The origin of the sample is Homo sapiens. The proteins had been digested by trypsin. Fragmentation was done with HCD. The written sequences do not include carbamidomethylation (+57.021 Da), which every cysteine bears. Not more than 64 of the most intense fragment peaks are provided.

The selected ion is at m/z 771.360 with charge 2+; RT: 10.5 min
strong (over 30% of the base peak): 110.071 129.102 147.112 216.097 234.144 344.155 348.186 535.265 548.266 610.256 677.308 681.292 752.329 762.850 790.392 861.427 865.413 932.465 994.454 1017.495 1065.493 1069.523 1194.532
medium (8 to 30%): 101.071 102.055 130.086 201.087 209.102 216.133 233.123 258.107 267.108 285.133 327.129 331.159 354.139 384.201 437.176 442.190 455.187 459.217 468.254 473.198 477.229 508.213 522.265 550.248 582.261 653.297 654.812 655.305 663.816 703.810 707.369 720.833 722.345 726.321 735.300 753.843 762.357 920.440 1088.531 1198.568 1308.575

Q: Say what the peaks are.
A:
- y1 +K, 147.112
- y2 +S, 234.144
- y3 +N, 348.186
- y4 +E, 477.229
- y5 +A, 548.266
- y6 +E, 677.308
- y7 +L, 790.392
- y8 +A, 861.427
- y9 +A, 932.465
- y10 +H, 1069.523
- y10^2, 535.265
- y11 +E, 1198.568
- y12^2 +Q, 663.816
- y13^2 +N, 720.833
- b2 +TN, 216.097
- b3 +Q, 344.155
- b4 +E, 473.198
- b5 +H, 610.256
- b6 +A, 681.292
- b7 +A, 752.329
- b8 +L, 865.413
- b9 +E, 994.454
- b10 +A, 1065.493
- b11 +E, 1194.532
- b12 +N, 1308.575
- y1-18, 129.102
- y1-17, 130.086
- y2-18, 216.133
- y3-17, 331.159
- y4-18, 459.217
- y12-18^2, 654.812
- y12-17^2, 655.305
- b3-17, 327.129
- b4-18, 455.187
- b7-17, 735.300
- a5, 582.261
- a6, 653.297
- precursor-18^2, 762.357
- precursor-17^2, 762.850
- int. EA, 201.087
- int. HA, 209.102
- int. QE, 258.107
- int. EH, 267.108
- Imm-Q, 101.071
- Imm-E, 102.055
- Imm-H, 110.071

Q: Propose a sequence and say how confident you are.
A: TNQEHAALEAENSK, probability 0.99